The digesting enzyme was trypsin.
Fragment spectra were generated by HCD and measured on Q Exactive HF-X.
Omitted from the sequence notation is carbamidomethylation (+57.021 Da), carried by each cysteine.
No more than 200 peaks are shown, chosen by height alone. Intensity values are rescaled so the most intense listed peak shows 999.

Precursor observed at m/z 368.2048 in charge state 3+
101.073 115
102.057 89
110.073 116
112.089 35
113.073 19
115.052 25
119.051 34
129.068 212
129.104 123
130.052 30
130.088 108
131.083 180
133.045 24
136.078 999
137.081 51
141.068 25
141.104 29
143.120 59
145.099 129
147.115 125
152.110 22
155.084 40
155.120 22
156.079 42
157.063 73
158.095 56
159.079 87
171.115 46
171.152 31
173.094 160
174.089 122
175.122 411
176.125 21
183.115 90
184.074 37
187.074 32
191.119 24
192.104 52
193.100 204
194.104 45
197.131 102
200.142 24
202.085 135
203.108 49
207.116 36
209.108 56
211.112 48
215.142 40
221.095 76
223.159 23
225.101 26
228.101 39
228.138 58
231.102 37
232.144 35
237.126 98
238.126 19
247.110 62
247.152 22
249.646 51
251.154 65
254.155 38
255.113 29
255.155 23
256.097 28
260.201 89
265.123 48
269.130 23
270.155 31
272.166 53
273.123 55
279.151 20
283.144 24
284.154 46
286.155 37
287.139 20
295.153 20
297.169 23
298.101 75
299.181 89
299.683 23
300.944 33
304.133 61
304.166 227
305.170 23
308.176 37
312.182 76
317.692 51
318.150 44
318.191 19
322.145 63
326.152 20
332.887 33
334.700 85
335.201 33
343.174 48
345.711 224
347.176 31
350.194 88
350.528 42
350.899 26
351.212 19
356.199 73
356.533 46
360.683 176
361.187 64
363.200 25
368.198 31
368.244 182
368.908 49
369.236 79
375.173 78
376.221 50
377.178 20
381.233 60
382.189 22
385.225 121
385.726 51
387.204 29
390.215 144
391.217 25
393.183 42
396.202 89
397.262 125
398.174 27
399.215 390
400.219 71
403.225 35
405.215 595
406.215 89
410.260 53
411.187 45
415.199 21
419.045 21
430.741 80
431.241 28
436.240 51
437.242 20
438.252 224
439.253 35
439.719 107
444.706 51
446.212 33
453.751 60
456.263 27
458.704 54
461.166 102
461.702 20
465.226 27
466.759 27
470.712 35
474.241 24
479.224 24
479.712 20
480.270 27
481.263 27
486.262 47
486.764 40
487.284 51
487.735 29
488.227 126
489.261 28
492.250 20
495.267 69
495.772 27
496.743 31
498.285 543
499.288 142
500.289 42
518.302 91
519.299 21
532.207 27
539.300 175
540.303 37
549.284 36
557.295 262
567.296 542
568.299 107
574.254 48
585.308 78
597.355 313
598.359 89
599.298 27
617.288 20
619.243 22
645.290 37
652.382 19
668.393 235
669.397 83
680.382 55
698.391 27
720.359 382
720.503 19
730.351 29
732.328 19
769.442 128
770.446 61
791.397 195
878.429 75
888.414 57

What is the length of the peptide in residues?
It contains 9 residues.

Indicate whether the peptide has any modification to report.
None.

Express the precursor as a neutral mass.
Computed: 1101.593 Da. Method: (m/z − 1.00728) × 3.

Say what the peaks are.
175.12 y1, 304.17 y2, 405.22 y3, 203.11 y3^2, 518.30 y4, 430.74 y7^2, 487.28 y8^2, 456.26 b4, 585.31 b5, 698.39 b6, 158.10 y1-NH3, 286.16 y2-H2O, 287.14 y2-NH3, 387.20 y3-H2O, 500.29 y4-H2O, 381.23 b3-H2O, 191.12 b3-H2O^2, 438.25 b4-H2O, 567.30 b5-H2O, 284.15 b5-H2O^2, 680.38 b6-H2O, 102.06 a1, 215.14 a2, 112.09 R-NH3 immonium, 176.13 y1 isotope, 305.17 y2 isotope, 406.22 y3 isotope, 431.24 y7^2 isotope, 439.25 b4-H2O isotope, 568.30 b5-H2O isotope

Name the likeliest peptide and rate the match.
1) EIRGELTER (prob. 0.99)
Another precursor seems to contribute: INSAYCHLK, 3+, precursor 369.19. Ions: 147.12 y1, 228.14 b2, 260.20 y2, 397.26 y3, 557.30 y4, 720.36 y5, 791.40 y6, 878.43 y7